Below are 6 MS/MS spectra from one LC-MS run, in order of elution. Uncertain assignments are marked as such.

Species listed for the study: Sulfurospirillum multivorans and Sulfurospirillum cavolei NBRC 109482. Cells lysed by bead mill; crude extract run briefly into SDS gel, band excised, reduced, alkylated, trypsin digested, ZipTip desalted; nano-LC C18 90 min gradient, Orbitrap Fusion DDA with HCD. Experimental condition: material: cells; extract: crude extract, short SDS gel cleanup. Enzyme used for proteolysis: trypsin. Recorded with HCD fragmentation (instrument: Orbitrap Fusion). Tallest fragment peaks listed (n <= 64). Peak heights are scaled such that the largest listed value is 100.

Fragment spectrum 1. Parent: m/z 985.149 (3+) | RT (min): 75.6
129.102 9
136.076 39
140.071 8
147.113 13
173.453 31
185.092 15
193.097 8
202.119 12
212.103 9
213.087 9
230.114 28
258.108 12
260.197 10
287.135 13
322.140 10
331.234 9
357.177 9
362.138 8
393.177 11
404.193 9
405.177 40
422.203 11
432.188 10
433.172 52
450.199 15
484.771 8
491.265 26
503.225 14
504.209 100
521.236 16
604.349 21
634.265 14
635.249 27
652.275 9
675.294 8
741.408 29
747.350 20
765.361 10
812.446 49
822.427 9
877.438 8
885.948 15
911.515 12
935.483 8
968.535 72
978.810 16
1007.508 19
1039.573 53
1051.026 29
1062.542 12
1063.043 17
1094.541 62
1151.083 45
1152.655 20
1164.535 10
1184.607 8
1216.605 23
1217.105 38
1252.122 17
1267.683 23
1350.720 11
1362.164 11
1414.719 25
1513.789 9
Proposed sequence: QTGYAMLSSGSVQEVM[+15.9949]DLAGVAHLC[+57.0215]AIK via the M+1 peak [confident]
Fragment annotation: 129.102: y1-H2O, 136.076: Imm-Y, 147.113: y1, 202.119: a2, 212.103: b2-H2O, 213.087: b2-NH3, 230.114: b2, 258.108: int QE, 260.197: y2, 287.135: b3, 322.140: int TGY, 331.234: y3, 357.177: int VQE, 362.138: int VM[+15.9949]D, 393.177: int TGYA, 422.203: a4, 432.188: b4-H2O, 433.172: b4-NH3, 450.199: b4, 484.771: y9^2, 491.265: y4, 503.225: b5-H2O, 504.209: b5-NH3, 521.236: b5, 604.349: y5, 634.265: b6-H2O, 635.249: b6-NH3, 652.275: b6, 741.408: y6, 747.350: b7-H2O, 765.361: b7, 812.446: y7, 877.438: y16-NH3^2, 885.948: y16^2, 911.515: y8, 935.483: y17^2, 968.535: y9, 978.810: parent-H2O^3, 1007.508: y19^2, 1039.573: y10, 1051.026: y20^2, 1062.542: y21-CH4SO^2, 1063.043: y21-CH4SO^2 M+1, 1094.541: y21^2, 1151.083: y22^2, 1152.655: y11, 1164.535: b12-H2O, 1184.607: y23-CH4SO^2, 1216.605: y23^2, 1217.105: y23^2 M+1, 1252.122: y24^2, 1267.683: y12, 1350.720: y13-CH4SO, 1362.164: y26^2, 1414.719: y13, 1513.789: y14

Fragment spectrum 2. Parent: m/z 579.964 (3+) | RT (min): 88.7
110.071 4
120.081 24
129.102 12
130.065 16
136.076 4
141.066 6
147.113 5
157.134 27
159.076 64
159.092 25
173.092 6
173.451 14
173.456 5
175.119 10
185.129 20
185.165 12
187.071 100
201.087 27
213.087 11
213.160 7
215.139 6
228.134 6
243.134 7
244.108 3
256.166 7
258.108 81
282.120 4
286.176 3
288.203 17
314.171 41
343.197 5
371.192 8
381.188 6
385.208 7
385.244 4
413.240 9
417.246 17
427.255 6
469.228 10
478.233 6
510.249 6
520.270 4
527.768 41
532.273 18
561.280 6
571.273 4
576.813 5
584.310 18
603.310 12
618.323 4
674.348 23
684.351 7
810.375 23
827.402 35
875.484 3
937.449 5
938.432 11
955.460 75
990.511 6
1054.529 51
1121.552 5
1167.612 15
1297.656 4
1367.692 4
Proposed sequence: DAAIAELVQH[+15.9949]AADELR [probable]
Fragment annotation: 110.071: Imm-H, 157.134: int AI-CO, 159.076: a2, 173.092: int AE-CO, 175.119: y1, 185.129: int AI, 185.165: int LV-CO, 187.071: b2, 201.087: int AE, 213.160: int LV, 215.139: int EL-CO, 228.134: int VQ, 243.134: int EL, 256.166: int AAI, 258.108: b3, 282.120: int QH[+15.9949], 288.203: y2, 314.171: int IAE, 343.197: a4, 371.192: b4, 381.188: int VQH[+15.9949], 385.208: int AIAE, 413.240: int AELV, 417.246: y3, 427.255: int IAEL, 469.228: y8-H2O^2, 478.233: y8^2, 527.768: y9^2, 532.273: y4, 571.273: b6, 584.310: y10^2, 603.310: y5, 674.348: y6, 684.351: b7, 810.375: y7-NH3, 827.402: y7, 937.449: y8-H2O, 938.432: y8-NH3, 955.460: y8, 1054.529: y9, 1167.612: y10, 1367.692: y12

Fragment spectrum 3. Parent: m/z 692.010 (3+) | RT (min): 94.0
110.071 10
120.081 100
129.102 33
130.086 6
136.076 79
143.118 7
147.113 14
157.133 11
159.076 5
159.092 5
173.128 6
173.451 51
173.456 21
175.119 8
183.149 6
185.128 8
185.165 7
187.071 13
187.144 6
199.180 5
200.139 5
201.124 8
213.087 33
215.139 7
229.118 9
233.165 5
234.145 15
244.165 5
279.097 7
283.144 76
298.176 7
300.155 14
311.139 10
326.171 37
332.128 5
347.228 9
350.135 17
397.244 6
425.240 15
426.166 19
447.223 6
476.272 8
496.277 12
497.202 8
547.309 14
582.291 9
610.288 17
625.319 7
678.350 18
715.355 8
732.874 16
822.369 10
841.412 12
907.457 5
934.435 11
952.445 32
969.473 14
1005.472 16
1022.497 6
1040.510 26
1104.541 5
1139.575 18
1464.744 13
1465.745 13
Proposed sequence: FYDALPDIVAQYMAEISK [likely]
Fragment annotation: 120.081: Imm-F, 129.102: y1-H2O, 130.086: y1-NH3, 136.076: Imm-Y, 147.113: y1, 157.133: int AL-CO, 159.076: int DA-CO, 173.128: int IS-CO, 185.128: int AL, 187.071: int DA, 201.124: int IS, 213.087: int PD, 229.118: int DI, 234.145: y2, 279.097: int YD, 283.144: a2, 300.155: int DAL, 311.139: b2, 326.171: int LPD, 332.128: int MAE, 347.228: y3, 350.135: int YDA, 425.240: int PDIV, 426.166: b3, 476.272: y4, 496.277: int PDIVA, 497.202: b4, 547.309: y5, 582.291: a5, 610.288: b5, 678.350: y6, 732.874: y13^2, 822.369: b7, 841.412: y7, 952.445: y8-NH3, 969.473: y8, 1022.497: y9-H2O, 1040.510: y9, 1139.575: y10, 1464.744: y13, 1465.745: y13 M+1

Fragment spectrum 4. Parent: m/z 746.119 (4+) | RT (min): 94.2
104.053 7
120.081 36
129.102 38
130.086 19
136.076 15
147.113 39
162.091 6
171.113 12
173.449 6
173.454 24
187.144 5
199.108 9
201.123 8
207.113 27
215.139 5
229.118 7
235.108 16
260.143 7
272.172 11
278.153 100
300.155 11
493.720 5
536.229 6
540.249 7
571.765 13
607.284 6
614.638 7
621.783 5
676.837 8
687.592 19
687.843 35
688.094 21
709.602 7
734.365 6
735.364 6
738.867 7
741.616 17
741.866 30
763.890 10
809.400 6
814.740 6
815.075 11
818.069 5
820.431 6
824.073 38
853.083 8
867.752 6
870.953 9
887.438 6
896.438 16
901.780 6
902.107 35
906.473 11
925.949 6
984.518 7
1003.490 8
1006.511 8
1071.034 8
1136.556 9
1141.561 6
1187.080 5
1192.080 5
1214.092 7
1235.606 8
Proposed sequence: FSPTMEGLLGVATLATGRPVYLEFDMK, carrying a calcium ion in place of two protons (+37.947 Da) at an undetermined site [possible]
Fragment annotation: 104.053: Imm-M, 120.081: Imm-F, 129.102: y1-H2O, 130.086: y1-NH3, 136.076: Imm-Y, 147.113: y1, 171.113: int GL, 187.144: int TL-CO, 199.108: int PT, 207.113: a2, 215.139: int TL, 235.108: b2, 260.143: y2-H2O, 278.153: y2, 540.249: y4, 687.592: y25^4, 687.843: y25^4 M+1, 688.094: y25^4 M+2, 741.616: parent-H2O^4, 741.866: parent-NH3^4, 763.890: y13^2, 820.431: y14^2, 870.953: y15^2, 906.473: y16^2, 984.518: y18^2, 1141.561: y9

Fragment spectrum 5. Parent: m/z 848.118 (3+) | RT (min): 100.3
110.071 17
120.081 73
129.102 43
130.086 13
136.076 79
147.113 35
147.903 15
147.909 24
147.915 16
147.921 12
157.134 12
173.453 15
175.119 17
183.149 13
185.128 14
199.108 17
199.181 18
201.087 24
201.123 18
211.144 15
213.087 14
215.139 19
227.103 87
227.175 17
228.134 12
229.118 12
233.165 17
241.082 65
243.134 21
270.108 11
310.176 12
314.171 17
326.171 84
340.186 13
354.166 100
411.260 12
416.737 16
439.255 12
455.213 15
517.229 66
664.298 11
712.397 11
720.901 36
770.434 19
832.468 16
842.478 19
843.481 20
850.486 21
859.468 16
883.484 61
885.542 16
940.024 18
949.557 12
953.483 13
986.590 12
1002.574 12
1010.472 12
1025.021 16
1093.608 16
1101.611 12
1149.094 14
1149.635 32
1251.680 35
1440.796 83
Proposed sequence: RFATTALALGFIEEFLEKEEVK via the M+1 peak [possible]
Fragment annotation: 120.081: Imm-F, 129.102: y1-H2O, 130.086: y1-NH3, 147.113: y1, 416.737: b8^2, 832.468: b8, 1002.574: b10, 1149.635: b11

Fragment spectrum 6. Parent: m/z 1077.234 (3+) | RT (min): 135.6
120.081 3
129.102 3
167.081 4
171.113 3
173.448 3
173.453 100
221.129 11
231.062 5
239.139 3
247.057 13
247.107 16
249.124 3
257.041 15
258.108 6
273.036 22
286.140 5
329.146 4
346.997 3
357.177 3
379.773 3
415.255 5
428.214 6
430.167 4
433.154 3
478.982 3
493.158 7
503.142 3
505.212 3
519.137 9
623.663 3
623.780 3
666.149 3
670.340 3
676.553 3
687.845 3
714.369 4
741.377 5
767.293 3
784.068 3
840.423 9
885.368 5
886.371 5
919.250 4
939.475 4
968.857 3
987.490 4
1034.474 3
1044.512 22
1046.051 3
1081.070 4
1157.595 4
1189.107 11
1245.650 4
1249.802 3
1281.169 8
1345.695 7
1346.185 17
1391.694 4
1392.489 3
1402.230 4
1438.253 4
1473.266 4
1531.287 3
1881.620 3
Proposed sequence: AVDAALEAISEALVAGKEVSFIGFGTFSTATR via the M+1 peak [probable]
Fragment annotation: 120.081: Imm-F, 171.113: b2, 286.140: b3, 357.177: b4, 428.214: b5, 670.340: b7, 687.845: y13-NH3^2, 741.377: b8, 840.423: y8, 987.490: y9, 1044.512: y10, 1157.595: y11, 1391.694: y13